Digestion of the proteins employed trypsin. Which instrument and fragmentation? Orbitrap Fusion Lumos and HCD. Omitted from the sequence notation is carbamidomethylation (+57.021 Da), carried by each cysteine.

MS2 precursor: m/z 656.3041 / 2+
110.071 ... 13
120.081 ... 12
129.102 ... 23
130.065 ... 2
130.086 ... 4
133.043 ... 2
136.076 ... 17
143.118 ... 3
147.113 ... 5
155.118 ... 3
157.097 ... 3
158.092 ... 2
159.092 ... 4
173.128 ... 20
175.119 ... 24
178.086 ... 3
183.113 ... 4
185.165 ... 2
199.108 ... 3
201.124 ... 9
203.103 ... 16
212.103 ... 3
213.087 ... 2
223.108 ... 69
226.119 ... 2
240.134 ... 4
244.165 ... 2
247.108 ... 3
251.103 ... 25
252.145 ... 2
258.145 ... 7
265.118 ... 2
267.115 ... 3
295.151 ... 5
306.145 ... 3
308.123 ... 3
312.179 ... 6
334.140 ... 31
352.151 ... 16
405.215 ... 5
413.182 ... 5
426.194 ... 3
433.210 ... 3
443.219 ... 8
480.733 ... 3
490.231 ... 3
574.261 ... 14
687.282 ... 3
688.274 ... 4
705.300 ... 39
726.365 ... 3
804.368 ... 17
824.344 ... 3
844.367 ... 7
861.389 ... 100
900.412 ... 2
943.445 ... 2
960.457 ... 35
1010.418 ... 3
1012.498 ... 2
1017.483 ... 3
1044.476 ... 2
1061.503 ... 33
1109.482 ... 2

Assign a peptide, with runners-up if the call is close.
SYTVGVMMMHR (0.99)

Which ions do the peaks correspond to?
175.119 = y_1; 312.179 = y_2; 443.219 = y_3; 574.261 = y_4; 705.300 = y_5; 804.368 = y_6; 861.389 = y_7; 960.457 = y_8; 480.733 = y_8 2+; 1061.503 = y_9; 251.103 = b_2; 352.151 = b_3; 158.092 = y_1-NH3; 295.151 = y_2-NH3; 426.194 = y_3-NH3; 688.274 = y_5-NH3; 844.367 = y_7-NH3; 1044.476 = y_9-NH3; 334.140 = b_3-H2O; 433.210 = b_4-H2O; 490.231 = b_5-H2O; 223.108 = a_2; 129.102 = VG-CO internal; 157.097 = VG internal; 173.128 = TV-CO internal; 183.113 = TV-H2O internal; 201.124 = TV internal; 240.134 = TVG-H2O internal; 247.108 = YT-H2O internal; 258.145 = TVG internal; 265.118 = YT internal; 110.071 = immonium H; 136.076 = immonium Y

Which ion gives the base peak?
The ion at m/z 861.389 is y_7, corresponding to the last 7 residues (GVMMMHR), charge 1+.

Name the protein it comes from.
Serpin H1 (SERPINH1, P50454), residues 229 to 239.

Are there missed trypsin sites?
None present.